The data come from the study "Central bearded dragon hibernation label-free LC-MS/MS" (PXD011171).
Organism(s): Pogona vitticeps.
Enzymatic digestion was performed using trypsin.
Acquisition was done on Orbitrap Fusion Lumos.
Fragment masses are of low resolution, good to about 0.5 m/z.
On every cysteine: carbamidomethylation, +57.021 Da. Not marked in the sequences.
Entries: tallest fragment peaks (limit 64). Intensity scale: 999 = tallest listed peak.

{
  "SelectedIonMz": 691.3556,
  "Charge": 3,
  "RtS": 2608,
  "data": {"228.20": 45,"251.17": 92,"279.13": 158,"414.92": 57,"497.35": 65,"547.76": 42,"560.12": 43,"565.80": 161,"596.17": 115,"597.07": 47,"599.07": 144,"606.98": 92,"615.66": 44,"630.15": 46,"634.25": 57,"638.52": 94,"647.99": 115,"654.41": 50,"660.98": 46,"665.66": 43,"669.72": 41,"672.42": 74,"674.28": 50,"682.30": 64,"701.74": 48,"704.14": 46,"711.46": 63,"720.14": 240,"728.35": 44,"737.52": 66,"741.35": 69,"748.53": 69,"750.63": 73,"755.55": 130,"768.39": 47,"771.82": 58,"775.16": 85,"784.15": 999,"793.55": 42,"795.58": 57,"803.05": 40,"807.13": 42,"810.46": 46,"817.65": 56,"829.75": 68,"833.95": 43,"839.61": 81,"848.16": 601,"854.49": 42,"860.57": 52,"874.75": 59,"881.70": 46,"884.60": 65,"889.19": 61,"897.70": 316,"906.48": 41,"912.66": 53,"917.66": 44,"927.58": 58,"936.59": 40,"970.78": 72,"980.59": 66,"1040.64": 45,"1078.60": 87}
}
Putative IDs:
1) MFVKGAPEGVIDRCTHVR (near certain, 99%)
Calculated monoisotopic mass: 2071.0455 Da; Precursor mass error: -0.3 ppm; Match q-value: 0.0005; Taxon: Pogona vitticeps; Measured neutral mass: 2071.045 Da
Assignments: 251.17 (a2); 279.13 (b2); 565.80 (b11^2 or y15^3); 599.07 (y16^3); 606.98 (y10^2); 634.25 (b6); 647.99 (y17^3); 654.41 (y5-H2O); 672.42 (y5); 720.14 (y12^2); 755.55 (y13^2); 775.16 (y14-H2O^2); 784.15 (y14^2); 810.46 (y6-H2O); 848.16 (y15^2); 860.57 (b8); 897.70 (y16^2)